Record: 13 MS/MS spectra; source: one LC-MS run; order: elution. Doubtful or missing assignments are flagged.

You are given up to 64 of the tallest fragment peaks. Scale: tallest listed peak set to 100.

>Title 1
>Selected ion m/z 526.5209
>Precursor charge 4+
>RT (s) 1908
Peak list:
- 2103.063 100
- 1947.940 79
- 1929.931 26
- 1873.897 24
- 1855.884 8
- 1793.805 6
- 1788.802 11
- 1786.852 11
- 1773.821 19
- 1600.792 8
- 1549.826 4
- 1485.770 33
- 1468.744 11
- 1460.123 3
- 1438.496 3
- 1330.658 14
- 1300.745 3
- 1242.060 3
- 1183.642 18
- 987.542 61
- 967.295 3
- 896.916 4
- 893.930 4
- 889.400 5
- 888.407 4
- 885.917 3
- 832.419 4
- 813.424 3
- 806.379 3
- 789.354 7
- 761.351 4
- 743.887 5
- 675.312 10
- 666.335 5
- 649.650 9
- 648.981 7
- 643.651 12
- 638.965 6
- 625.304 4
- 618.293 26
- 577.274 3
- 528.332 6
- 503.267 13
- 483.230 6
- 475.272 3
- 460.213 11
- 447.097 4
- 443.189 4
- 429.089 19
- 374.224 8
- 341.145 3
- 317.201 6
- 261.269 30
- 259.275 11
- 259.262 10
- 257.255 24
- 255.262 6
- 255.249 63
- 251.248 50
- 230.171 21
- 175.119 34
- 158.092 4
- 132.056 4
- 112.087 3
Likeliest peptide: [+229.1629]-SGEDGNNGRP[+15.9949]GK[+229.1629]P[+15.9949]GDR
ID confidence: 75%
Runners-up: n/a
Fragment assignments:
y1	175.119
y4	460.213
y7	987.542
y12	1485.770
y13	1600.792
y14+++	577.274
y15	1786.852
y15++	893.930
b1	317.201
b2	374.224
b3	503.267
b4	618.293
b5	675.312
b6	789.354
b15+++	643.651
y1-NH3	158.092
y4-NH3	443.189
y9-NH3	1183.642
y12-NH3	1468.744
b12-H2O++	813.424
a3	475.272
precursor	2103.063
int P[+15.9949]GK[+229.1629]	528.332
imm(R-NH3)	112.087
cleaved tag	230.171

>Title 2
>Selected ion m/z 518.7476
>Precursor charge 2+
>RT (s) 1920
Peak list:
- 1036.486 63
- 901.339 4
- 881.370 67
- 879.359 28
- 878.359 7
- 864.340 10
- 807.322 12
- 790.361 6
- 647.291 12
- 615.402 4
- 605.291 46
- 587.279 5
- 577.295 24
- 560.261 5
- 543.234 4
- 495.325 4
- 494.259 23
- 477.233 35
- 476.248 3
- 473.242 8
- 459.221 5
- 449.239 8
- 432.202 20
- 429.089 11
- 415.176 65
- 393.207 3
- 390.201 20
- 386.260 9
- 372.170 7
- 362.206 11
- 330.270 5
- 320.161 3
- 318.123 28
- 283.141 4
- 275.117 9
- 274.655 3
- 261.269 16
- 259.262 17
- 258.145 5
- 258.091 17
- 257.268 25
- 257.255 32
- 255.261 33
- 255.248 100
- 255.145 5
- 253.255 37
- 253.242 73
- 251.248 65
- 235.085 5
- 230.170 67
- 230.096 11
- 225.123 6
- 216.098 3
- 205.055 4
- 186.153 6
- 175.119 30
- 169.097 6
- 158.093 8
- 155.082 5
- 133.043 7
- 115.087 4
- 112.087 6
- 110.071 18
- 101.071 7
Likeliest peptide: none found

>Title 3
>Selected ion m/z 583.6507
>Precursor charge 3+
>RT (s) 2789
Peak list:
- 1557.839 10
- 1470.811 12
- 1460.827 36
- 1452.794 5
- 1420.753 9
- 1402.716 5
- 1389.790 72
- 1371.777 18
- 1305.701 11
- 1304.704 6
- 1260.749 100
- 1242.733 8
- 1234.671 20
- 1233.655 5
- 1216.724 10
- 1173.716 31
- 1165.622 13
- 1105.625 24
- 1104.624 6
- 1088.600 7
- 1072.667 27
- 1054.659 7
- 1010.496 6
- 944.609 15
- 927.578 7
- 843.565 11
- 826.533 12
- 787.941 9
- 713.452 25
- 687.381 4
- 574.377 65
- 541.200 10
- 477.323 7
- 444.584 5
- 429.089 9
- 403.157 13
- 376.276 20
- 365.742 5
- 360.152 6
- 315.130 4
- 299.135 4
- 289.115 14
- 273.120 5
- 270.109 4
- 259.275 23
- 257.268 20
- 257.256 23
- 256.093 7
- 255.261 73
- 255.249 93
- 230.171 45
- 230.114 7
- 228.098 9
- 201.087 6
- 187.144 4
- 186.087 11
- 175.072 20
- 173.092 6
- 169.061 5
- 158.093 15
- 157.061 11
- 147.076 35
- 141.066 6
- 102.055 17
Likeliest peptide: SSNAESTQTIRPTK[+229.1629]
ID confidence: 99%
Runners-up: n/a
Chemical formula: C69[13C]4H126N21[15N]O27
Calculated monoisotopic mass: 1747.9267 Da
Backbone bonds with an ion: 12 of 13
Protein's organism: Cyprinodon variegatus
Order not shown by the fragments: none
Fragment assignments:
y1	376.276
y2	477.323
y3	574.377
y4++	365.742
y5	843.565
y6	944.609
y7	1072.667
y8	1173.716
y9	1260.749
y10	1389.790
y11	1460.827
y12++	787.941
b2	175.072
b3	289.115
b4	360.152
y4-NH3	713.452
y5-NH3	826.533
y6-NH3	927.578
y7-H2O	1054.659
y9-H2O	1242.733
y10-H2O	1371.777
y12-NH3	1557.839
b2-H2O	157.061
a2	147.076
int NA-CO	158.093
int AE-CO	173.092
int NA	186.087
int AE	201.087
int TQ	230.114
int SNA	273.120
int NAE	315.130
imm(E)	102.055
cleaved tag	230.171

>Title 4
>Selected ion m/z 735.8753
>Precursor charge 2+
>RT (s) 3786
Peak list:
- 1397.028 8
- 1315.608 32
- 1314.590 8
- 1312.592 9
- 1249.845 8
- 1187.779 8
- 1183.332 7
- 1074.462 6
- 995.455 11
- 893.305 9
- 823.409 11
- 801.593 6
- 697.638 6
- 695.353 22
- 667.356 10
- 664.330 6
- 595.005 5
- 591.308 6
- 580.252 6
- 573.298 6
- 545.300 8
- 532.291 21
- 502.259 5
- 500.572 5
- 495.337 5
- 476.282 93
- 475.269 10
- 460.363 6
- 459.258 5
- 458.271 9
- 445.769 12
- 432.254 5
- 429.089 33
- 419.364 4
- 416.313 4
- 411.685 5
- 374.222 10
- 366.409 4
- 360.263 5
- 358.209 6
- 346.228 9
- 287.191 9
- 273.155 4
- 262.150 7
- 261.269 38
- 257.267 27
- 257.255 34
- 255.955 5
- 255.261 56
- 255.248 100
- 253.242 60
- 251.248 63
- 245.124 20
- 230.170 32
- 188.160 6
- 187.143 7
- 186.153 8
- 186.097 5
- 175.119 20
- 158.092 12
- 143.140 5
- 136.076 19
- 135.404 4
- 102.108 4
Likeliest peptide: [+229.1629]-GSTGYQGN[+0.9840]TLSR
ID confidence: 90%
Runners-up: n/a
Chemical formula: C58[13C]4H100N17[15N]O23
Calculated monoisotopic mass: 1469.7313 Da
Backbone bonds with an ion: 10 of 11
Protein's organism: Cyprinodon variegatus
Order not shown by the fragments: T9-L10
Fragment assignments:
y1	175.119
y2	262.150
y4	476.282
y5	591.308
b1	287.191
b2	374.222
b3	475.269
b4	532.291
b5	695.353
b6	823.409
b8	995.455
y1-NH3	158.092
y2-NH3	245.124
y3-NH3	358.209
y4-H2O	458.271
y4-NH3	459.258
y5-H2O	573.298
a2	346.228
a5	667.356
imm(Y)	136.076
cleaved tag	230.170

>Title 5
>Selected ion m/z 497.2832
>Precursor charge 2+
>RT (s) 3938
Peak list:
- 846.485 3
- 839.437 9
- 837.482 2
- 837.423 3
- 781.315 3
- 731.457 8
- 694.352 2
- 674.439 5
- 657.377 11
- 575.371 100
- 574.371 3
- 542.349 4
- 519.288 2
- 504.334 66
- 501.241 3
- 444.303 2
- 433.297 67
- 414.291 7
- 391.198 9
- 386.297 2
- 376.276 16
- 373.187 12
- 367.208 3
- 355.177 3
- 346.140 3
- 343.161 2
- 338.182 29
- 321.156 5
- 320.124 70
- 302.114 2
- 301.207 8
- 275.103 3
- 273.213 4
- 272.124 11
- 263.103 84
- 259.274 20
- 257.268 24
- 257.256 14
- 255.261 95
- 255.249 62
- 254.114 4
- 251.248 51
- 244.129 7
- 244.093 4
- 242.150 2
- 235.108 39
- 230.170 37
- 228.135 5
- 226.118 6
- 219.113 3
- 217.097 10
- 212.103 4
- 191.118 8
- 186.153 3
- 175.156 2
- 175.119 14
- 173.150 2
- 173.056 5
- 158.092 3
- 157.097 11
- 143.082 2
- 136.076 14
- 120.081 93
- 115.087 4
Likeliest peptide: FDGVAAGK[+229.1629]
ID confidence: 99%
Runners-up: n/a
Chemical formula: C42[13C]4H73N10[15N]O13
Calculated monoisotopic mass: 992.5494 Da
Backbone bonds with an ion: 7 of 7
Protein's organism: Cyprinodon variegatus
Order not shown by the fragments: none
Fragment assignments:
y1	376.276
y2	433.297
y3	504.334
y4	575.371
y5	674.439
y6	731.457
y7	846.485
b2	263.103
b3	320.124
b3-H2O	302.114
a2	235.108
int AA-CO	115.087
int AA	143.082
int GV	157.097
int DG	173.056
int GVA	228.135
int VAA	242.150
int DGV	272.124
int DGVA	343.161
imm(F)	120.081
cleaved tag	230.170

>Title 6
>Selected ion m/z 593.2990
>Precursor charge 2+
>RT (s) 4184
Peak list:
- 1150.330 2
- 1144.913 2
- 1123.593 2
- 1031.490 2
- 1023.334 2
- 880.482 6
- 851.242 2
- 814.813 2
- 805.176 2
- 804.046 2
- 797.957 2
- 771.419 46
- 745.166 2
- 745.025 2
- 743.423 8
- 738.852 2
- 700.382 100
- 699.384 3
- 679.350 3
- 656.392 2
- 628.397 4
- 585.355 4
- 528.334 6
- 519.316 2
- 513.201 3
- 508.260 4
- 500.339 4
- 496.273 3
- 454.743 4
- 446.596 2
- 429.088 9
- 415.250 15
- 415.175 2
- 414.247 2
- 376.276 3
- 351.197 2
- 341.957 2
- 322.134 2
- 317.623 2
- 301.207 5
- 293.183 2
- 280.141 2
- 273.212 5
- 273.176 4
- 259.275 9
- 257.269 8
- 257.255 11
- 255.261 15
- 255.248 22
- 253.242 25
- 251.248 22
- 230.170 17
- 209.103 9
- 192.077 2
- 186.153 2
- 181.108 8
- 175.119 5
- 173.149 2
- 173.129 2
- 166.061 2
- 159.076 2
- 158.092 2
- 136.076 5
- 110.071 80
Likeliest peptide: [+229.1629]-ANIGDAHAMG
ID confidence: 99%
Runners-up: n/a
Chemical formula: C46[13C]4H81N14[15N]O16S
Calculated monoisotopic mass: 1184.5811 Da
Backbone bonds with an ion: 7 of 9
Order not shown by the fragments: A8-G10
Fragment assignments:
y4	415.175
b1	301.207
b2	415.250
b3	528.334
b4	585.355
b5	700.382
b6	771.419
b7++	454.743
a1	273.212
a3	500.339
a6	743.423
int AH-CO	181.108
int AH	209.103
int AHA	280.141
imm(H)	110.071
cleaved tag	230.170

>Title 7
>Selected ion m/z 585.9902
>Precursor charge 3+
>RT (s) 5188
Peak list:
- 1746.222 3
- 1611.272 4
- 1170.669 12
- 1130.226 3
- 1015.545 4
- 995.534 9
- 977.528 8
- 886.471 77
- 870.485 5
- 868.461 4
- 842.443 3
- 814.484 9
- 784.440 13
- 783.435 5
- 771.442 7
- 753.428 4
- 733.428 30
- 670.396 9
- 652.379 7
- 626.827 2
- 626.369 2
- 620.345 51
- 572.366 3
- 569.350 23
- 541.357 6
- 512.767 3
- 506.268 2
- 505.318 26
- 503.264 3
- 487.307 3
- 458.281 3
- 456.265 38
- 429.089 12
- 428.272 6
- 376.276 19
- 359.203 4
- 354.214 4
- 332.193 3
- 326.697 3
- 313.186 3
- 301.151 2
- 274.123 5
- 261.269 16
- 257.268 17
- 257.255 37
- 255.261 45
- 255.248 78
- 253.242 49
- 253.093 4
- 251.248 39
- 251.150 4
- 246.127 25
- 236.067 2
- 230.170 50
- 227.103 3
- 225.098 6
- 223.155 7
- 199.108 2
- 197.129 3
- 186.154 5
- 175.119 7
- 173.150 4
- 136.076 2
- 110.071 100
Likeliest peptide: [+229.1629]-PEITTDHLDEK[+229.1629]
ID confidence: 99%
Runners-up: n/a
Chemical formula: C71[13C]8H128N16[15N]2O26
Calculated monoisotopic mass: 1754.9456 Da
Backbone bonds with an ion: 9 of 10
Order not shown by the fragments: P1-E2
Fragment assignments:
y1	376.276
y2	505.318
y3	620.345
y4	733.428
y5	870.485
b2	456.265
b3	569.350
b4	670.396
b5	771.442
b6	886.471
y2-H2O	487.307
b4-H2O	652.379
b5-H2O	753.428
b6-H2O	868.461
b7-H2O++	503.264
a2	428.272
a3	541.357
int HL-CO	223.155
int DH-CO	225.098
int HL	251.150
int DH	253.093
imm(H)	110.071
cleaved tag	230.170

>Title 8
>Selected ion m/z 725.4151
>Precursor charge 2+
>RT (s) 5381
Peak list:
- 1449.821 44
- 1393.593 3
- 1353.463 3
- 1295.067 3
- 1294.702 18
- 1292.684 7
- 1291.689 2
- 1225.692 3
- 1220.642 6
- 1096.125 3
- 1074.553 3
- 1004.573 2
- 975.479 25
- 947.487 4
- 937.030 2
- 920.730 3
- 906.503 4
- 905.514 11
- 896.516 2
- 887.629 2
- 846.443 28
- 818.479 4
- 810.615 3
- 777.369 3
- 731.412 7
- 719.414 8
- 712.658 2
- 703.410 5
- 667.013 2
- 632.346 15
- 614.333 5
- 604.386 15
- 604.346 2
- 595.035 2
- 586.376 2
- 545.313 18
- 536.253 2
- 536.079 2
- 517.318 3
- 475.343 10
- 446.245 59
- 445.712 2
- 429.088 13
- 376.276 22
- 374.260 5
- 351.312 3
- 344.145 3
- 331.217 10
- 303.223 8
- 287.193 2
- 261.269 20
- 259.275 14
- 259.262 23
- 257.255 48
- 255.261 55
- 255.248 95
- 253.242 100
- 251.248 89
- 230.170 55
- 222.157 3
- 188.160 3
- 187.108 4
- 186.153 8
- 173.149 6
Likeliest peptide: [+229.1629]-TDVSVDEVK[+229.1629]
ID confidence: 99%
Runners-up: n/a
Chemical formula: C57[13C]8H110N12[15N]2O22
Calculated monoisotopic mass: 1448.8128 Da
Backbone bonds with an ion: 8 of 8
Order not shown by the fragments: none
Fragment assignments:
y1	376.276
y2	475.343
y3	604.386
y4	719.414
y5	818.479
y6	905.514
y7	1004.573
b1	331.217
b2	446.245
b3	545.313
b4	632.346
b5	731.412
b6	846.443
b7	975.479
b8	1074.553
y3-H2O	586.376
b4-H2O	614.333
a1	303.223
a3	517.318
a4	604.346
a7	947.487
precursor	1449.821
int VDE	344.145
cleaved tag	230.170

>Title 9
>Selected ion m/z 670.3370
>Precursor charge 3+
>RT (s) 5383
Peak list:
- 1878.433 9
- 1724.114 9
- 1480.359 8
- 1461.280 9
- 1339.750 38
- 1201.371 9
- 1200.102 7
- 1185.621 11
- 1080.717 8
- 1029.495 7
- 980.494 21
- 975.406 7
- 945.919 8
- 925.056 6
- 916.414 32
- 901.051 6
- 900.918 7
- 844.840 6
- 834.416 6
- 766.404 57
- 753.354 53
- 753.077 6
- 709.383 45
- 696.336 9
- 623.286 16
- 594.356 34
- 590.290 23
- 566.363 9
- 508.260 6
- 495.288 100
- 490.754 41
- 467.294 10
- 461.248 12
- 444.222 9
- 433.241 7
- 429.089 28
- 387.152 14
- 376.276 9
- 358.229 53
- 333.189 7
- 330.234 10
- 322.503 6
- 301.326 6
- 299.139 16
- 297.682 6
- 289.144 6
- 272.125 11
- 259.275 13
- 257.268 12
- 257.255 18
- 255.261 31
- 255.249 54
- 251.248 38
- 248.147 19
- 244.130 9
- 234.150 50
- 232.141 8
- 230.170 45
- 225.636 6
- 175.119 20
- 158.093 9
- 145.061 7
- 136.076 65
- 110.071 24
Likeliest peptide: [+229.1629]-QHVN[+0.9840]GVDLYYEQTGR
ID confidence: 99%
Runners-up: n/a
Chemical formula: C85[13C]4H134N23[15N]O29
Calculated monoisotopic mass: 2007.9853 Da
Backbone bonds with an ion: 14 of 14
Protein's organism: Cyprinodon variegatus
Order not shown by the fragments: none
Fragment assignments:
y1	175.119
y2	232.141
y3	333.189
y4	461.248
y5	590.290
y6	753.354
y7	916.414
y8	1029.495
b1	358.229
b2	495.288
b2++	248.147
b3	594.356
b3++	297.682
b4	709.383
b5	766.404
b6++	433.241
b7	980.494
b7++	490.754
y1-NH3	158.093
y4-NH3	444.222
a1	330.234
a2	467.294
a3	566.363
int VN[+0.9840]G	272.125
int N[+0.9840]GVD	387.152
imm(H)	110.071
imm(Y)	136.076
cleaved tag	230.170

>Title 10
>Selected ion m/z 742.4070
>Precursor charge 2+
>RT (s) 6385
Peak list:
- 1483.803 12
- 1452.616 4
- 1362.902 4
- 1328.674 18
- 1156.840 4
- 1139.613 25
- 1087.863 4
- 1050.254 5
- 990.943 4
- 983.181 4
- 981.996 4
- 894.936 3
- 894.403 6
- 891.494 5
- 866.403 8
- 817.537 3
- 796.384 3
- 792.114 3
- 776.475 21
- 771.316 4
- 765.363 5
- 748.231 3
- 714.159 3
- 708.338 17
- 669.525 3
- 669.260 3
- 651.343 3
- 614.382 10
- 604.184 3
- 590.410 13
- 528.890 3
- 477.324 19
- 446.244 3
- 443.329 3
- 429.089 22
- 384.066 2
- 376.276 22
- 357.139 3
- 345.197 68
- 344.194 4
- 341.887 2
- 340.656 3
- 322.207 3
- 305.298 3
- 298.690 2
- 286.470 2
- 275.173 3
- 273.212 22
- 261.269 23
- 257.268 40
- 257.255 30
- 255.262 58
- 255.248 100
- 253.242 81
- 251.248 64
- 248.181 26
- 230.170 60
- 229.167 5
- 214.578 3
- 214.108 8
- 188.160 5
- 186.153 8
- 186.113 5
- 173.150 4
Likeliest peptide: [+229.1629]-N[+0.9840]TFDGELTK[+229.1629]
ID confidence: 99%
Runners-up: n/a
Chemical formula: C60[13C]8H108N12[15N]2O22
Calculated monoisotopic mass: 1482.7972 Da
Backbone bonds with an ion: 8 of 8
Protein's organism: Cyprinodon variegatus
Order not shown by the fragments: none
Fragment assignments:
y1	376.276
y2	477.324
y3	590.410
y5	776.475
y6	891.494
y8	1139.613
b1	345.197
b2	446.244
b4	708.338
b5	765.363
b6	894.403
a6	866.403
precursor	1483.803
cleaved tag	230.170

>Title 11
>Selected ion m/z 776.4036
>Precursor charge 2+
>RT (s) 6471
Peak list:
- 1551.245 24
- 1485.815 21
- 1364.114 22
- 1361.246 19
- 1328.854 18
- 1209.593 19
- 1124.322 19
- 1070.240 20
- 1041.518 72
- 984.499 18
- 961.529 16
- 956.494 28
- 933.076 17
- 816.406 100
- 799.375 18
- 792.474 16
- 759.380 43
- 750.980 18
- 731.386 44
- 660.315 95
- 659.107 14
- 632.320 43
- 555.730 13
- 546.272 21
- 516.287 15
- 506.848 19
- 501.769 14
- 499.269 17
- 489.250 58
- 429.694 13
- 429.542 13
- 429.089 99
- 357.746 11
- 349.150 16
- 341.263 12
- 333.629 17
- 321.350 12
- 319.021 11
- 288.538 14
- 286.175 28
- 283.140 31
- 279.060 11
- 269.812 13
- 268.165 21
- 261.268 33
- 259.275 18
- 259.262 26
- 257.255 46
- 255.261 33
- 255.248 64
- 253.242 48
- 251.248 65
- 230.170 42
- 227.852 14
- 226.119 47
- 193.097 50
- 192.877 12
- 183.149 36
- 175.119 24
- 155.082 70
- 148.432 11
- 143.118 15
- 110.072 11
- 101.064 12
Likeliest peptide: [+229.1629]-GSDGNVGPAGPAGPLG
ID confidence: 99%
Runners-up: n/a
Chemical formula: C63[13C]4H107N18[15N]O23
Calculated monoisotopic mass: 1550.7892 Da
Backbone bonds with an ion: 9 of 15
Protein's organism: Cyprinodon variegatus
Order not shown by the fragments: G1-D3, P8-A9, P11-A12, P14-G16
Fragment assignments:
y3	286.175
b3	489.250
b4	546.272
b5	660.315
b6	759.380
b7	816.406
b9	984.499
b10	1041.518
b12	1209.593
y3-H2O	268.165
b7-NH3	799.375
a5	632.320
a6	731.386
a9	956.494
int GPA	226.119
int GPAG	283.140
cleaved tag	230.170

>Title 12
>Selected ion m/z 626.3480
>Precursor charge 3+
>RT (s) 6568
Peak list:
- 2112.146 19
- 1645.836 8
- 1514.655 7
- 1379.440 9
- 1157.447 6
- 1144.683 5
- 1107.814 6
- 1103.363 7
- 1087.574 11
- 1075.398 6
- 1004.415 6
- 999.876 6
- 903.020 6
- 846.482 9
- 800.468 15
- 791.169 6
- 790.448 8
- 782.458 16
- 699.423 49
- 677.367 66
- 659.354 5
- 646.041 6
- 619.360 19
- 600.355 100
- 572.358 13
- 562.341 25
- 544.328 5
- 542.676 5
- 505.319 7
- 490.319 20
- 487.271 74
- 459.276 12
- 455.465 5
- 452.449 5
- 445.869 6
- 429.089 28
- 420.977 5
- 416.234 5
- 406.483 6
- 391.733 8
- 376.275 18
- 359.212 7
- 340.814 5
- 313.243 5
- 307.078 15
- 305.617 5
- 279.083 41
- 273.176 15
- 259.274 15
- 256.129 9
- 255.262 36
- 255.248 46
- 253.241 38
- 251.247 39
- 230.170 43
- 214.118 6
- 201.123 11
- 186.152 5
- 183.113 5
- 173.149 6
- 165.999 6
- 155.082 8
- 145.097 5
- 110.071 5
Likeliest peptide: [+229.1629]-EGALVTATDIN[+0.9840]GEK[+229.1629]
ID confidence: 90%
Runners-up: n/a
Chemical formula: C75[13C]8H139N17[15N]2O29
Calculated monoisotopic mass: 1876.0195 Da
Backbone bonds with an ion: 11 of 13
Protein's organism: Cyprinodon variegatus
Order not shown by the fragments: A7-D9
Fragment assignments:
y1	376.275
y2	505.319
y3	562.341
y4	677.367
y5	790.448
b1	359.212
b2	416.234
b3	487.271
b4	600.355
b5	699.423
b6	800.468
b9	1087.574
y3-H2O	544.328
y4-H2O	659.354
b6-H2O	782.458
a3	459.276
a4	572.358
int VT-H2O	183.113
int VT	201.123
cleaved tag	230.170

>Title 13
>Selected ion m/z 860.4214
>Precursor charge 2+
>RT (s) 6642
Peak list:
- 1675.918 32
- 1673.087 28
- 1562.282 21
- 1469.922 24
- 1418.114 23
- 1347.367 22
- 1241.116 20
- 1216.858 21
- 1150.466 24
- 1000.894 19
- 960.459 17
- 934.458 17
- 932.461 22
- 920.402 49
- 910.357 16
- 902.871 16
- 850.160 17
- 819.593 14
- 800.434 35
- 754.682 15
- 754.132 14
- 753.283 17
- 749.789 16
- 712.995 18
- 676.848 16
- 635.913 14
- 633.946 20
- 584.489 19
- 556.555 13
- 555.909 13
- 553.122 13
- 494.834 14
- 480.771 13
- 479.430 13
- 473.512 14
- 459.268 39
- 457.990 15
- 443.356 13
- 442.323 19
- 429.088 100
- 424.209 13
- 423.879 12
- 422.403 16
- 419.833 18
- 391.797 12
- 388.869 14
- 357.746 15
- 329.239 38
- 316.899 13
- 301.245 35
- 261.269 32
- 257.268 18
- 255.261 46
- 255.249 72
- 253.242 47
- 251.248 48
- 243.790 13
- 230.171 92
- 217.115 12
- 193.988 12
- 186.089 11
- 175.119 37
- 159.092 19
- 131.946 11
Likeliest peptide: [+229.1629]-VIQDN[+0.9840]C[+57.0215]WDVNAR
ID confidence: 99%
Runners-up: n/a
Chemical formula: C70[13C]4H115N20[15N]O24S
Calculated monoisotopic mass: 1718.8249 Da
Backbone bonds with an ion: 7 of 11
Order not shown by the fragments: D4-N5, W7-D8, V9-A11
Fragment assignments:
y1	175.119
y4	459.268
y7	920.402
y9	1150.466
b1	329.239
b2	442.323
b5	800.434
b6	960.459
a1	301.245
imm(W)	159.092
cleaved tag	230.171

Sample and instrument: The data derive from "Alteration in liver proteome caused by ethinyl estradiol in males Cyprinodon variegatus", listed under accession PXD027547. Source species: Cyprinodon variegatus. Sample conditions: run type: fraction series; material: liver; sex: male; TMT mix: 5 ethinyl estradiol 100 ng/L pools and 5 solvent control (DMSO) pools; time: 7 days exposure. Proteolysis: trypsin. The peptides were measured on LTQ Orbitrap Elite.